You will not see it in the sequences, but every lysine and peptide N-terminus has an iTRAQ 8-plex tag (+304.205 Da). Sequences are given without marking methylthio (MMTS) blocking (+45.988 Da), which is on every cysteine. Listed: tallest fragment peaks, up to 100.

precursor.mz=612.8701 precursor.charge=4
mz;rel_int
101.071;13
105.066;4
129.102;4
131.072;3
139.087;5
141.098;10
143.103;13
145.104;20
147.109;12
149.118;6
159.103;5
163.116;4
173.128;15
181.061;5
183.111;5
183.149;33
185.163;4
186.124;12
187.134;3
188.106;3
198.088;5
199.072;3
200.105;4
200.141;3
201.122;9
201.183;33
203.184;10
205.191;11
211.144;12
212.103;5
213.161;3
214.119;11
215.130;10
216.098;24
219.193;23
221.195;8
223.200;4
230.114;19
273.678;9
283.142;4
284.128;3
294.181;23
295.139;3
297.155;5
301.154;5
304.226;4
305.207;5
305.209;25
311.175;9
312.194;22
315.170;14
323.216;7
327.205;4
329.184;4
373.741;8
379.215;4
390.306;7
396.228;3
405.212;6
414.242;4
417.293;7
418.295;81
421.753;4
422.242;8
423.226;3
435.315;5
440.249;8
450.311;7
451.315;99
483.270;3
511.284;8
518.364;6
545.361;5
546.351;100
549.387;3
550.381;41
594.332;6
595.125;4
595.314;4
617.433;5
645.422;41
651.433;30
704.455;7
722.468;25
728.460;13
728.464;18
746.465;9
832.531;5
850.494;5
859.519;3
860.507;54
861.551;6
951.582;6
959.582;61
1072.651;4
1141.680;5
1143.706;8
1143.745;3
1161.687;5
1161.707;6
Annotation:
451.32 → y1
550.38 → y2
651.43 → y3
722.47 → y4
951.58 → y6
1161.71 → y8
418.30 → b1
546.35 → b2
645.42 → b3
746.47 → b4
860.51 → b5
959.58 → b6
1072.65 → b7
704.46 → y4-18
1143.71 → y8-18
728.46 → b4-18
1141.68 → b8-18
390.31 → a1
518.36 → a2
617.43 → a3
173.13 → int(VT-28)
183.11 → int(VT-18)
183.15 → int(PL-28)
186.12 → int(NV-28)
198.09 → int(TN-18)
201.12 → int(VT)
211.14 → int(PL)
212.10 → int(TQ-18)
214.12 → int(NV)
216.10 → int(TN)
230.11 → int(TQ)
440.25 → int(QPLT)
511.28 → int(PLTQA)
101.07 → Q immonium
305.21 → whole tag
Candidate sequences:
* LQVTNVLSQPLTQATVK: near certain
Calculated monoisotopic mass: 2447.4573 Da | Error: -2.4 ppm | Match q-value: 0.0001

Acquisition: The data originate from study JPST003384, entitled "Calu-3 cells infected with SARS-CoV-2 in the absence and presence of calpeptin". Organism(s): Homo sapiens. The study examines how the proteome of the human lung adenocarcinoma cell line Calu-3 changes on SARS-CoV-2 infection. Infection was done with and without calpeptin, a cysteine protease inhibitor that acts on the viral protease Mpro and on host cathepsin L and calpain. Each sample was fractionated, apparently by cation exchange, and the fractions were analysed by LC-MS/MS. The enzyme used for digestion was trypsin. The instrument was TripleTOF 5600.